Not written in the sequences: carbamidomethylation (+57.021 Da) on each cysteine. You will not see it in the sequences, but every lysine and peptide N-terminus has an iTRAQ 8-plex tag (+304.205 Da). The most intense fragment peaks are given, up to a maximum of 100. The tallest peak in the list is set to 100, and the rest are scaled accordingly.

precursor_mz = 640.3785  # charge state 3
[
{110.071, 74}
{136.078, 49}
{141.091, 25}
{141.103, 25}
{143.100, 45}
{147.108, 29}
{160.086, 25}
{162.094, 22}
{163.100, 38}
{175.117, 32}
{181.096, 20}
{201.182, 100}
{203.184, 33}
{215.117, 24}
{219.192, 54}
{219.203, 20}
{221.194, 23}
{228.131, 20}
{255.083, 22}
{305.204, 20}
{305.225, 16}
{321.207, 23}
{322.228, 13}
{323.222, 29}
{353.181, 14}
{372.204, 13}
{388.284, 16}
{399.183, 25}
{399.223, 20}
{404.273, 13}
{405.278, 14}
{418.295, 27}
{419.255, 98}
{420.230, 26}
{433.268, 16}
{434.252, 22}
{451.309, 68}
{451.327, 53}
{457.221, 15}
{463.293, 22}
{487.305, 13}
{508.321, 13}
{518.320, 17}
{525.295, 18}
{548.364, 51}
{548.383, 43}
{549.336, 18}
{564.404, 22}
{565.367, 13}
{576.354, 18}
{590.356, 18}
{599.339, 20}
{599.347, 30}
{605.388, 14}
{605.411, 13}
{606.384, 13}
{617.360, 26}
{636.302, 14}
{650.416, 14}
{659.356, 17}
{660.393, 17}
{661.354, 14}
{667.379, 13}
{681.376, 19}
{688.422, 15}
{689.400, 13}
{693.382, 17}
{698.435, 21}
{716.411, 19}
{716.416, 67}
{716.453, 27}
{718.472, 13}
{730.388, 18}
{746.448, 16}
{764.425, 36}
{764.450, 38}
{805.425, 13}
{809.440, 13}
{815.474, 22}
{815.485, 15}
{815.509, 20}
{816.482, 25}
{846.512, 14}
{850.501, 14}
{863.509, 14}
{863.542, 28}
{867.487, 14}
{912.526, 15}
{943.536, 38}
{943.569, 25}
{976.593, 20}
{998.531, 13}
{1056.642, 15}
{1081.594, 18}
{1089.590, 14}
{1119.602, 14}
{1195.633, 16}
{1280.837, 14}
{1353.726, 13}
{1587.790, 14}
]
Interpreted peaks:
ion	m/z
y1 +K	451.309
y2 +P	548.364
y4 +DT	764.450
y5 +V	863.509
y6 +I	976.593
b1 +N	419.255
b3 +PT	617.360
b4 +V	716.416
b5 +V	815.485
b6 +Q	943.536
b7 +I	1056.642
y4-H2O	746.448
b3-H2O	599.347
a4	688.422
Candidate sequences:
1. NPTVVQIVDTPK - 0.99
Mods: only the fixed ones
Molecular formula: C72[13C]14H147N21[15N]2O25
Calculated monoisotopic mass: 1918.1349 Da
Matched intensity: 21%
Cleavages seen: 9 of 11
Stretches of unproven order: P2-T3, D9-T10

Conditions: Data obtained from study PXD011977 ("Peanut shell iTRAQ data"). The sample was taken from Arachis hypogaea. Proteolytic enzyme: trypsin. Tandem mass spectra were obtained on TripleTOF 5600.